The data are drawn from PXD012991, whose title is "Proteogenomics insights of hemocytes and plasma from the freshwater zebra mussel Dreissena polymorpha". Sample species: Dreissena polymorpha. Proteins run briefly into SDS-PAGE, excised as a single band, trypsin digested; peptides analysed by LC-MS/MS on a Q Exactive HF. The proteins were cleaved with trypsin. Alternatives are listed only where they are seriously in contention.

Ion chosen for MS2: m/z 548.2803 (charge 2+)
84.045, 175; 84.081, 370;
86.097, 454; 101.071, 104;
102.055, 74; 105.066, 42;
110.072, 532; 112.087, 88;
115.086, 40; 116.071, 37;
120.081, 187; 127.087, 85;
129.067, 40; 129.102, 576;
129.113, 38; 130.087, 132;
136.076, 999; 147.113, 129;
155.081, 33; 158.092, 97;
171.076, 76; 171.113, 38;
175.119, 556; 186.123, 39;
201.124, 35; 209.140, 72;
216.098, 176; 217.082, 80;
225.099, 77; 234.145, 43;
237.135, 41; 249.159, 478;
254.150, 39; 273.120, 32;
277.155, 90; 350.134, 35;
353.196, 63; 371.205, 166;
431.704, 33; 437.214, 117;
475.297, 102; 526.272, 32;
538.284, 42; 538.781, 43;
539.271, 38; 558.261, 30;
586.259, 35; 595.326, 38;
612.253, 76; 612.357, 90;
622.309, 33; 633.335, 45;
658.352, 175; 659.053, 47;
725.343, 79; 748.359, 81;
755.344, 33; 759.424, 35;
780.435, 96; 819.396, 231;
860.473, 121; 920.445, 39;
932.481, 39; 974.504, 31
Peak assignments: y1 (147.113); y2 (234.145); y3 (371.205); y5 (633.335); y6 (748.359); y7 (819.396); y8 (932.481); b2 (277.155); b6 (725.343); b7²⁺ (431.704); y1-H2O (129.102); y1-NH3 (130.087); y3-H2O (353.196); a2 (249.159); p-H2O²⁺ (539.271); int. VH-CO (209.140); int. HS (225.099); int. VH (237.135); int. ADY (350.134); imm(K-NH3) (84.081); imm(L/I) (86.097); imm(H) (110.072); imm(Y) (136.076)
Candidate: YLADYVHSK [90%]
Molecular formula: C51H74N12O15; Monoisotopic mass: 1094.5397 Da; Mass error: +5.8 ppm; Explained intensity: 59%; Bond coverage: 7 of 8; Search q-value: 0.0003; From protein: Alpha-galactosidase (DPMN_115465, A0A9D4QSY0); Taxon: Dreissena polymorpha